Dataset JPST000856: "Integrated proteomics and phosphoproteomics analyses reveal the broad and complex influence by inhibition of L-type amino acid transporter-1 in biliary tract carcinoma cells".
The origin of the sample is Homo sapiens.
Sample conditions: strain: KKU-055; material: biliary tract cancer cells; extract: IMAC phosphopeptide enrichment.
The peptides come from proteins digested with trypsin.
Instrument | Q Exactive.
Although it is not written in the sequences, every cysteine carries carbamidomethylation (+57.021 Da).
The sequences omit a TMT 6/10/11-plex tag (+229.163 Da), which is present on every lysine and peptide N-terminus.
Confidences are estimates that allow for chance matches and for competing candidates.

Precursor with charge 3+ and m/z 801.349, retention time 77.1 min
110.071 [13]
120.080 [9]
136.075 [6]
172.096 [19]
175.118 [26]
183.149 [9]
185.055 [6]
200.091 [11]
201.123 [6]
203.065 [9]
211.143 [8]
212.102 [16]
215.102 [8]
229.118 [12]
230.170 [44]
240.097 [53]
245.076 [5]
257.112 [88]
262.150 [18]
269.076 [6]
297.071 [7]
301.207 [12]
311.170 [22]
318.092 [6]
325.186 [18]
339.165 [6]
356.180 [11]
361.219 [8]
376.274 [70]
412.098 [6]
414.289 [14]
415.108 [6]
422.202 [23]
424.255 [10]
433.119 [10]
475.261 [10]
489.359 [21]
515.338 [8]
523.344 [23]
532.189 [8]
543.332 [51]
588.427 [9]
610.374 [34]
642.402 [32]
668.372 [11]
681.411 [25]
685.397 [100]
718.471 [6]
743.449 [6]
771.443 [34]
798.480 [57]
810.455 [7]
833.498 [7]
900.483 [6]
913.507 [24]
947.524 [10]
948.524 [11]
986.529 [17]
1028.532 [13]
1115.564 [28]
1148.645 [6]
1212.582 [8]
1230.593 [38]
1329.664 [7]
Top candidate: ALEVEES[+79.9663]NS[+79.9663]EDEASFK
Match confidence: 90%
Mods: phosphorylation on S7 and phosphorylation on S9
Chemical formula: C90[13C]8H156N20[15N]2O43P2
Calculated monoisotopic mass: 2401.0381 Da
Matched intensity: 31%
Bonds covered: 11 of 15
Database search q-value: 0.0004
Order not fixed by the main ion series: S7-D11
Ion assignments: 376.274 y1 | 523.344 y2 | 610.374 y3 | 681.411 y4 | 810.455 y5 | 301.207 b1 | 414.289 b2 | 543.332 b3 | 642.402 b4 | 771.443 b5 | 900.483 b6 | 515.338 a3 | 743.449 a5 | 120.080 imm(F) | 230.170 cleaved tag